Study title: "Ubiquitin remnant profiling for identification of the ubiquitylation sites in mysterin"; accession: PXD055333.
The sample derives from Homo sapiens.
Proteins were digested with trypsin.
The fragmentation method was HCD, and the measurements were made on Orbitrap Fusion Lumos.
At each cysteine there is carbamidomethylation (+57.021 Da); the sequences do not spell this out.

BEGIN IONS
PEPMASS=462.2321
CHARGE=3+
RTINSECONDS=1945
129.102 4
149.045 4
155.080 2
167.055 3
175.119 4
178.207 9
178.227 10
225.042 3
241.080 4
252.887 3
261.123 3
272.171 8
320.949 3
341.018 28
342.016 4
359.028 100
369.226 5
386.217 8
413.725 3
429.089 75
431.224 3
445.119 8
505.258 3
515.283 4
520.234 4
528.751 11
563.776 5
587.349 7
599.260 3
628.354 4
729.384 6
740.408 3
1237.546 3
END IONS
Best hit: LQEEEQK(gg)NPR, fairly high
Mods: a diglycine remnant of ubiquitin on K7; Chemical formula: C56H93N19O22; Share of listed intensity explained: 7%; Bond coverage: 4 of 9; From protein: Vang-like protein 2 (VANGL2, Q9ULK5); Precursor neutral mass: 1383.674 Da; Stretches of unproven order: L1-Q6
Annotated peaks: 175.119 y1 +R, 272.171 y2 +P, 386.217 y3 +N, 628.354 y4 +K(gg)